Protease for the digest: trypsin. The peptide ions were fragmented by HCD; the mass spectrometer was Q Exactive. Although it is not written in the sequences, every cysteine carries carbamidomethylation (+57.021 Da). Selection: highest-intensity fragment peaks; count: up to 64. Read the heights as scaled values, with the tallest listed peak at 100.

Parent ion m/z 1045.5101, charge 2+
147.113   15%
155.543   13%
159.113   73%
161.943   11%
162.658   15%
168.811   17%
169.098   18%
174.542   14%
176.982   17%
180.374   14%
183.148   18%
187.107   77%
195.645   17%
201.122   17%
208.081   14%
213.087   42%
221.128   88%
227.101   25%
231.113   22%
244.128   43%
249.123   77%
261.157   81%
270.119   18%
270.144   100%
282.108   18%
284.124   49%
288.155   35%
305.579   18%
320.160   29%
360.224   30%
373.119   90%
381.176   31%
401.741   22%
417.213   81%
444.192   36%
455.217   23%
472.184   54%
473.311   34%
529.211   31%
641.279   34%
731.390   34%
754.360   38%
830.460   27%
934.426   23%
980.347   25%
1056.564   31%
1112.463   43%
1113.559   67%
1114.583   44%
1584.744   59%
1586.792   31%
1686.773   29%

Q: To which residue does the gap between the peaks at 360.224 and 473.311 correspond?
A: Observed 113.087, residue mass 113.084, matched to leucine or isoleucine (L/I).

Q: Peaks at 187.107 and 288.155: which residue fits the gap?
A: The interval measures 101.048 and matches threonine (T), residue mass 101.048.

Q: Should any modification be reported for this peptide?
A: None.

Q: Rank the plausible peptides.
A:
1. SVTFAPDCVGPEVEEIVNK [firm, 99%]

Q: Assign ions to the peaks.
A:
y1 147.11
a2 159.11
b2-18 169.10
b2 187.11
VT internal 201.12
PD internal 213.09
TF-28 internal 221.13
PE internal 227.10
TF-18 internal 231.11
y2-17 244.13
TF internal 249.12
y2 261.16
b3-18 270.14
APD internal 284.12
b3 288.16
TFA internal 320.16
y3 360.22
PDC internal 373.12
b4-18 417.21
PDCV internal 472.18
y4 473.31
PDCVG internal 529.21
y6 731.39
y7 830.46
y9 1056.56
y10 1113.56
y14 1584.74

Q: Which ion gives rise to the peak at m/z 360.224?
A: m/z 360.224 is identified as y3, representing the last 3 residues (VNK), charge 1+.

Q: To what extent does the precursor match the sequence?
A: Compared with the calculated m/z (1045.5092), the error amounts to +0.9 ppm.

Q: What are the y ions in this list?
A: y1, y2, y3, y4, y6, y7, y9, y10 and y14.

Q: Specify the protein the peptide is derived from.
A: Phosphoglycerate kinase (MMYC01_206016, A0A175W3X8), residues 92 to 110.